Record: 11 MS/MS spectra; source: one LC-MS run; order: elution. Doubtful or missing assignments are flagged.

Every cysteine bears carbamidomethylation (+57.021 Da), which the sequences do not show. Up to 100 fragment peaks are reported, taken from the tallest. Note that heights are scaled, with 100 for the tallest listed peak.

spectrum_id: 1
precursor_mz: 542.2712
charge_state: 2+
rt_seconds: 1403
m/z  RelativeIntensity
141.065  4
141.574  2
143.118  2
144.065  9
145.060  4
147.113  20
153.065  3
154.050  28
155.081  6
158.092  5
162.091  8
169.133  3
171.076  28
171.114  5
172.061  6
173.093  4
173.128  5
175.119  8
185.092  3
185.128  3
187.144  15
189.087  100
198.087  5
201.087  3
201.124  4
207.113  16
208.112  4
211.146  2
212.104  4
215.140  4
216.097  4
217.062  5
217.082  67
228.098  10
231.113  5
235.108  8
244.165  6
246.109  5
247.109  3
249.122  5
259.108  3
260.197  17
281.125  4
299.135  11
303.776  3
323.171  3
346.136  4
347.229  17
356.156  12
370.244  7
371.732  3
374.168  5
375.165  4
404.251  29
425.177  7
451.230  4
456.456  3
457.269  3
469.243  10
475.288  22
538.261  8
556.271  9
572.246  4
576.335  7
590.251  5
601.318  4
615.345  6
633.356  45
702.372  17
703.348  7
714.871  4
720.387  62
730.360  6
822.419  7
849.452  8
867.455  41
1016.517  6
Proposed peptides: {"SEFSGTAGSLK": "almost certain"}
Precursor error: +3.2 ppm
Share of listed intensity explained: 63%
Measured neutral mass: 1082.528 Da
Peak identities:
145.060 → internal SG
147.113 → y1
155.081 → internal TA-H2O
173.093 → internal TA
173.128 → internal SL-CO
189.087 → a2
198.087 → internal AGS-H2O
201.124 → internal SL
207.113 → internal FS-CO
216.097 → internal AGS
217.082 → b2
228.098 → internal SGT-H2O
235.108 → internal FS
246.109 → internal SGT
260.197 → y2
346.136 → b3-H2O
347.229 → y3
404.251 → y4
475.288 → y5
576.335 → y6
615.345 → y7-H2O
633.356 → y7
702.372 → y8-H2O
720.387 → y8
849.452 → y9-H2O
867.455 → y9

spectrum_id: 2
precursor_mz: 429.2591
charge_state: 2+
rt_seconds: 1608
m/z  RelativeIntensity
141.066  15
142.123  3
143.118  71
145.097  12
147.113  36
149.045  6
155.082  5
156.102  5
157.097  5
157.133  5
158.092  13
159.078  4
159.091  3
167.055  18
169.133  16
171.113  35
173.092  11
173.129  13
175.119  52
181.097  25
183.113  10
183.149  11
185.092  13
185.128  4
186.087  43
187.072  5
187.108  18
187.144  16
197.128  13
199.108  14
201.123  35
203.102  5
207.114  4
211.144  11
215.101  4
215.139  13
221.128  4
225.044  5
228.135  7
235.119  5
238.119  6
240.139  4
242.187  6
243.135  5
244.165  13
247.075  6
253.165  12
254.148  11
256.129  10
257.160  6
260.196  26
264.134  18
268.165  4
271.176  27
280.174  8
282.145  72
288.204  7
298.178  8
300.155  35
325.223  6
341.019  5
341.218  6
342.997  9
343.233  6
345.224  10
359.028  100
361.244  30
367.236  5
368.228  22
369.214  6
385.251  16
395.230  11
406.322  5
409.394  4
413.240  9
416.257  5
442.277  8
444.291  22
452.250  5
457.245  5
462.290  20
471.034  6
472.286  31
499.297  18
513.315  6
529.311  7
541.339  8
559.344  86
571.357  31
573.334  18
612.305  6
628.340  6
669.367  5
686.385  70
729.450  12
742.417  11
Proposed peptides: {"GAGLPTTLK": "almost certain"}
Precursor error: +2.1 ppm
Share of listed intensity explained: 28%
Measured neutral mass: 856.504 Da
Peak identities:
147.113 → y1
158.092 → a3
186.087 → b3
242.187 → y2-H2O
260.196 → y2
268.165 → internal GLP
280.174 → y5(2+)
282.145 → internal PTT-H2O
300.155 → internal PTT
343.233 → y3-H2O
361.244 → y3
369.214 → internal GLPT
413.240 → internal LPTT
462.290 → y4
541.339 → y5-H2O
559.344 → y5
729.450 → y7

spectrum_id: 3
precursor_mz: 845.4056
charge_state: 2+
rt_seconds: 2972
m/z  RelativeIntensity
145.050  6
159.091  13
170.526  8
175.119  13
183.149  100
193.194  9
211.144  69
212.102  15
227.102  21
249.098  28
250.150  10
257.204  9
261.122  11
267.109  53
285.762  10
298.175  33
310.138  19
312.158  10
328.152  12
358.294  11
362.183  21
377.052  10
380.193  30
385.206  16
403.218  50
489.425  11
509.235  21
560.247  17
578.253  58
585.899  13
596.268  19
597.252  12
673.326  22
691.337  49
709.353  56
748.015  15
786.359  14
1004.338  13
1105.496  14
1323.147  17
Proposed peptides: {"EHLESLPETSYPLSS isolated at M+1": "highly likely"}
Share of listed intensity explained: 71%
Measured neutral mass: 1688.797 Da (M+1 peak)
Peak identities:
183.149 → internal LP-CO
211.144 → internal LP
227.102 → internal PE
249.098 → b2-H2O
261.122 → internal YP
267.109 → b2
298.175 → internal SLP
310.138 → internal PET-H2O
328.152 → internal PET
362.183 → b3-H2O
380.193 → b3
385.206 → y4-H2O
403.218 → y4
509.235 → b4
578.253 → b5-H2O
596.268 → b5
691.337 → b6-H2O
709.353 → b6

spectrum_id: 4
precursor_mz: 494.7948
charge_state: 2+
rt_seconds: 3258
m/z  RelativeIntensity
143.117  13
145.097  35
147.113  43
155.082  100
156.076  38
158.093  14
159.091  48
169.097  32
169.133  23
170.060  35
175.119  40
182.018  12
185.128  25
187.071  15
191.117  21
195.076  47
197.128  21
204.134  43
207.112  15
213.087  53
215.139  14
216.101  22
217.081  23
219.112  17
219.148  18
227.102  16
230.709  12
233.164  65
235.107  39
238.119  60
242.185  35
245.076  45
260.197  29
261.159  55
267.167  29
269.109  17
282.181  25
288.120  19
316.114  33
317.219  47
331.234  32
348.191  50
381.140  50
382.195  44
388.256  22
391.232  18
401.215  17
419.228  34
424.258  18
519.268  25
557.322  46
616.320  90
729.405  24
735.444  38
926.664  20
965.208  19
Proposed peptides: {"GPVSFLALGK": "almost certain"}
Precursor error: -0.3 ppm
Share of listed intensity explained: 16%
Measured neutral mass: 987.575 Da
Peak identities:
147.113 → y1
155.082 → b2
204.134 → y2
317.219 → y3
388.256 → y4
735.444 → y7

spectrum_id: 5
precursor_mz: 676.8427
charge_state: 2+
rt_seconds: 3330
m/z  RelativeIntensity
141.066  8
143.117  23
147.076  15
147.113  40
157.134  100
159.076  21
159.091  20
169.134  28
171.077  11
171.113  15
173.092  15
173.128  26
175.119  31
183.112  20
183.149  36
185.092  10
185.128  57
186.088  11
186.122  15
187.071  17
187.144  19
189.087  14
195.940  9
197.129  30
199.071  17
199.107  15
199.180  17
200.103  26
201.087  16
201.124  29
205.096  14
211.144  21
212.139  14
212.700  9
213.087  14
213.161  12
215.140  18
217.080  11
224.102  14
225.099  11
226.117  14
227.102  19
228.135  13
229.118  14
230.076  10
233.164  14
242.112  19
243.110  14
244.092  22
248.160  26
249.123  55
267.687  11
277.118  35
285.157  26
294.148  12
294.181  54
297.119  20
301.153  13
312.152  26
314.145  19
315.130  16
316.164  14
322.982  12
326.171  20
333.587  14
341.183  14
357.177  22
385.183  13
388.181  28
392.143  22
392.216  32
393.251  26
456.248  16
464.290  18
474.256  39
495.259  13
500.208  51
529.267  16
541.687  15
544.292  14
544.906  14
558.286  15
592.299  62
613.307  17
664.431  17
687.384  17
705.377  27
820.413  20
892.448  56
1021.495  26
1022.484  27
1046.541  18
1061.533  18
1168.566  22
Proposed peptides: {"ALFEDAQNAVFK": "almost certain"}
Precursor error: -4.7 ppm
Share of listed intensity explained: 19%
Measured neutral mass: 1351.671 Da
Peak identities:
147.113 → y1
157.134 → a2
185.128 → b2
294.181 → y2
393.251 → y3
464.290 → y4
892.448 → y8
1021.495 → y9
1168.566 → y10

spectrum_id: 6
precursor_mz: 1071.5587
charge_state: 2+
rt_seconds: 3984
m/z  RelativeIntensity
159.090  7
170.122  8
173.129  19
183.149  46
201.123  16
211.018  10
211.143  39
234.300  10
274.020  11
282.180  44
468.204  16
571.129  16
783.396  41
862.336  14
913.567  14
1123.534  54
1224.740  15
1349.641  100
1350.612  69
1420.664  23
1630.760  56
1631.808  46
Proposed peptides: {"SITPIPLAPEPQDFASTTTR": "highly likely"}
Precursor error: +1.1 ppm
Share of listed intensity explained: 44%
Measured neutral mass: 2141.103 Da
Peak identities:
173.129 → a2
201.123 → b2
282.180 → internal PLA
783.396 → y7
1123.534 → y10
1349.641 → y12
1420.664 → y13

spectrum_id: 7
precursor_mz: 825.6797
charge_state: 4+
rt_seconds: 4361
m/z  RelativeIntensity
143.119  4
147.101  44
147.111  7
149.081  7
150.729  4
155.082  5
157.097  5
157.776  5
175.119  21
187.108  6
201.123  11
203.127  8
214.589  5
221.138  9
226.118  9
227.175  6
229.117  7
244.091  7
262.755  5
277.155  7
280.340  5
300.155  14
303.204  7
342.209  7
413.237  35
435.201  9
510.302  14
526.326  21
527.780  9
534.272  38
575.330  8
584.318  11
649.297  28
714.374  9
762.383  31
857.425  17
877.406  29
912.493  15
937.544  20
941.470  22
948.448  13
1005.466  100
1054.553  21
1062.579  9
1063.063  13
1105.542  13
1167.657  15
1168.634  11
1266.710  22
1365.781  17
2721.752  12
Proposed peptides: {"KGGPGITQSDLLVVNKTDLADAVGADLDVMER isolated at M+2": "highly likely"}
Share of listed intensity explained: 60%
Measured neutral mass: 3298.690 Da (M+2 peak)
Peak identities:
155.082 → internal GP
157.097 → internal VG
175.119 → y1
201.123 → internal DL-CO
226.118 → b3-NH3
227.175 → internal LL
229.117 → internal DL
244.091 → internal GAD
300.155 → internal DLA
435.201 → y3
510.302 → b6
527.780 → b11(2+)
534.272 → y4
584.318 → b12(2+)
649.297 → y5
762.383 → y6
877.406 → y7
912.493 → b18(2+)
941.470 → b10
948.448 → y8
1005.466 → y9
1054.553 → b11
1266.710 → b13
1365.781 → b14

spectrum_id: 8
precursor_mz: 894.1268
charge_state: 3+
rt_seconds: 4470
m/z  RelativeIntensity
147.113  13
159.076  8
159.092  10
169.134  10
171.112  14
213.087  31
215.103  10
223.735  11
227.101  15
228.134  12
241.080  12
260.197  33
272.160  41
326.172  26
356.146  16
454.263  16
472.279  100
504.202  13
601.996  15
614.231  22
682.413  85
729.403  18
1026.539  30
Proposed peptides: {"TGLISPSTPEEEEAVITQDPLPDIK isolated at M+1": "highly likely"}
Share of listed intensity explained: 80%
Measured neutral mass: 2679.359 Da (M+1 peak)
Peak identities:
147.113 → y1
159.076 → b2
171.112 → internal GL
213.087 → internal DP
227.101 → internal PE
260.197 → y2
272.160 → b3
326.172 → internal DPL
356.146 → internal PEE
454.263 → b5-H2O
472.279 → b5
614.231 → internal PEEEE
682.413 → y6
1026.539 → y9

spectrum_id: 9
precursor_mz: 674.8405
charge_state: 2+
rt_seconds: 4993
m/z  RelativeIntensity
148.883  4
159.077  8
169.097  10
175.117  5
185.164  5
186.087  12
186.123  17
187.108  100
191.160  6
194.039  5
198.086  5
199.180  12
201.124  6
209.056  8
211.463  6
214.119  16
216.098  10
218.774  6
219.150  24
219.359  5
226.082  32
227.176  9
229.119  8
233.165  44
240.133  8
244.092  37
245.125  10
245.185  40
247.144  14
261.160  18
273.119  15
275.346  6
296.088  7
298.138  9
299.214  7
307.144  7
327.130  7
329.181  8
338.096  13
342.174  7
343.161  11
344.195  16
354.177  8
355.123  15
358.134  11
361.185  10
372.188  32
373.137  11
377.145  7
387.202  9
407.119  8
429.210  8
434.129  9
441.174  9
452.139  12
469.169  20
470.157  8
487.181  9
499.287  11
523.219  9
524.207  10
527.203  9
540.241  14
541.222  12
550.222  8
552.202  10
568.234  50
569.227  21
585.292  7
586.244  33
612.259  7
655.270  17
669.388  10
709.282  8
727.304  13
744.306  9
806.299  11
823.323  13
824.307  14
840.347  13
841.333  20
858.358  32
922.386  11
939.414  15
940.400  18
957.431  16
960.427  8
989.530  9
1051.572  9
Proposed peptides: {"ENENVSANVFLL": "almost certain"}
Precursor error: -0.4 ppm
Share of listed intensity explained: 42%
Measured neutral mass: 1347.666 Da
Peak identities:
216.098 → a2
226.082 → b2-H2O
227.176 → y2-H2O
244.092 → b2
245.185 → y2
273.119 → internal SAN
343.161 → internal ENV
355.123 → b3-H2O
358.134 → internal NEN
361.185 → internal NVF
372.188 → internal NVSA
373.137 → b3
469.169 → b4-H2O
470.157 → b4-NH3
487.181 → b4
568.234 → b5-H2O
569.227 → b5-NH3
586.244 → b5
655.270 → b6-H2O
744.306 → b7
840.347 → b8-H2O
841.333 → b8-NH3
858.358 → b8
939.414 → b9-H2O
940.400 → b9-NH3
957.431 → b9

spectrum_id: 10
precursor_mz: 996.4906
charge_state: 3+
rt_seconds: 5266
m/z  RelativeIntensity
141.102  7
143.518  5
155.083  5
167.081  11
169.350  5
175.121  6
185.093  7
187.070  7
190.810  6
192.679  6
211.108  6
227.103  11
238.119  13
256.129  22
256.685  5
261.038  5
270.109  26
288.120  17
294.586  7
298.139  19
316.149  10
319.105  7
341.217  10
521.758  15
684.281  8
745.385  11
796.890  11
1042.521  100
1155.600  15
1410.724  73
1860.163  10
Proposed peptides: {"DATVDDTFSPEALTLPSALPAEEQEIAR isolated at M+1": "highly likely"}
Share of listed intensity explained: 80%
Measured neutral mass: 2986.450 Da (M+1 peak)
Peak identities:
167.081 → internal SP-H2O
175.121 → y1
185.093 → internal SP
187.070 → b2
227.103 → internal PE
238.119 → internal PSA-H2O
256.129 → internal PSA
270.109 → b3-H2O
288.120 → b3
298.139 → internal PEA
316.149 → internal TVD
521.758 → y9(2+)
684.281 → internal PAEEQE
745.385 → y6
1042.521 → y9
1155.600 → y10
1410.724 → y13

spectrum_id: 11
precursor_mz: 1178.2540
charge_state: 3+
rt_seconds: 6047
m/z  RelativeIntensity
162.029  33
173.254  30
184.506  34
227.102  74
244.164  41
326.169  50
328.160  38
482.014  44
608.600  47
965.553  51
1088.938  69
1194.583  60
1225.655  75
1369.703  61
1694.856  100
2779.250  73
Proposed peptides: {"TYPSETTLFEVAQQIEPEVGSPITSFSTTFPK isolated at M+1": "about even"}
Measured neutral mass: 3531.740 Da (M+1 peak)
Peak identities:
244.164 → y2
326.169 → internal PEV
328.160 → internal AQQ
1225.655 → y11
1369.703 → y13
1694.856 → y16

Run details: Organism: Madurella mycetomatis. Madurella mycetomatis grain formation was studied in a Galleria mellonella larval infection model by transcriptomics. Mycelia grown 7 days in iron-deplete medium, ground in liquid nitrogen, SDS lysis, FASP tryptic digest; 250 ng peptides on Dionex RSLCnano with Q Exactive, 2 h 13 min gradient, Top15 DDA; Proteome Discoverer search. Experimental condition: strain: MM55; material: mycelia; treatment: iron limitation; time: 7 days; medium: iron-deplete yeast nitrogen base with glucose and glutamine, pH 6.5; extract: SDS lysate, FASP tryptic digest. Digest: trypsin. Which instrument and fragmentation? Q Exactive and HCD.